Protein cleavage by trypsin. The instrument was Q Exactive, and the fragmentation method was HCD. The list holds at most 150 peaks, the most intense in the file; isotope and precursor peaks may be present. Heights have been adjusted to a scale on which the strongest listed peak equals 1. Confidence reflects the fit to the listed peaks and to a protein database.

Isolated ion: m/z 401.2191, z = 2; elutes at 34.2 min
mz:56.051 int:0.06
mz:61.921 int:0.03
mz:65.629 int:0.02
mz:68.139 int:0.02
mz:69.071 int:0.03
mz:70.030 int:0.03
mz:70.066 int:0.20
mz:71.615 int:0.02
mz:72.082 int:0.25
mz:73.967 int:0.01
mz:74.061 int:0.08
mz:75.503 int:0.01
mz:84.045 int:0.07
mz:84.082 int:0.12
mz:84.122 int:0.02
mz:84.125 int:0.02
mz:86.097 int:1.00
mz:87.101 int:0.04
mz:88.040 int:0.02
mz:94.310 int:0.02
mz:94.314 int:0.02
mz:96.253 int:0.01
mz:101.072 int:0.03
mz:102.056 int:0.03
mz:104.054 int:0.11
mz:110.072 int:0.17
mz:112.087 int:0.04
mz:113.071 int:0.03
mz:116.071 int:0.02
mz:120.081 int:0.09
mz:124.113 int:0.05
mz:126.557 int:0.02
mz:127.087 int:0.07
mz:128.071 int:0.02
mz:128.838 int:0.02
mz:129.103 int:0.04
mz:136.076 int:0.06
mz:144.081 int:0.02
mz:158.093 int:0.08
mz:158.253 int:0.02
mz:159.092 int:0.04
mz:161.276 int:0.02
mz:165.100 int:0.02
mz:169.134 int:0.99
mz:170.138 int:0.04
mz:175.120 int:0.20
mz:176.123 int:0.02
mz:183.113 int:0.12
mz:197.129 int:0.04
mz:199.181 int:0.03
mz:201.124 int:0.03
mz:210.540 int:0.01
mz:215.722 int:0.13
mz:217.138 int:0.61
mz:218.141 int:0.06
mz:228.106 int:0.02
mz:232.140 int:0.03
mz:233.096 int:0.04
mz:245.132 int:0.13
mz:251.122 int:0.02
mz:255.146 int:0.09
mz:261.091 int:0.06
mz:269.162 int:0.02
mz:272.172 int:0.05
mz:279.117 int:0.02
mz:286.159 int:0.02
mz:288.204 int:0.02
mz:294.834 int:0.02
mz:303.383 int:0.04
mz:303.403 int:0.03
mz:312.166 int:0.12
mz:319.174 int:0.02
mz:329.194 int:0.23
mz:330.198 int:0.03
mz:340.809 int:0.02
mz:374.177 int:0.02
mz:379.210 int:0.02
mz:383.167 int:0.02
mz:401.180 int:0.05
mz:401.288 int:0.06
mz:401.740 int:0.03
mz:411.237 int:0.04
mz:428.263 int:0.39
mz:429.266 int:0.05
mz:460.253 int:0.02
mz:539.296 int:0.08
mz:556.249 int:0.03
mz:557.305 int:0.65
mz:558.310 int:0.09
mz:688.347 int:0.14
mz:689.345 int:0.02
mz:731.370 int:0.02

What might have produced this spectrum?
LMEVGPR - very high, 99%

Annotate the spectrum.
86.097 is Imm-L/I, 557.305 is y5, 217.138 is a2, 428.263 is y4, 72.082 is Imm-V, 329.194 is y3, 175.120 is y1, 70.066 is Imm-P, 688.347 is y6, 245.132 is b2, 312.166 is y3-NH3, 104.054 is Imm-M, 558.310 is y5 M+1, 255.146 is y2-NH3, 158.093 is y1-NH3, 539.296 is y5-H2O, 84.045 is Imm-E-H2O, 218.141 is a2 M+1, 261.091 is int. ME, 272.172 is y2, 429.266 is y4 M+1, 87.101 is Imm-L/I M+1, 411.237 is y4-NH3, 112.087 is Imm-R-NH3, 233.096 is int. ME-CO, 330.198 is y3 M+1, 102.056 is Imm-E, 689.345 is y6 M+1, 176.123 is y1 M+1, 374.177 is b3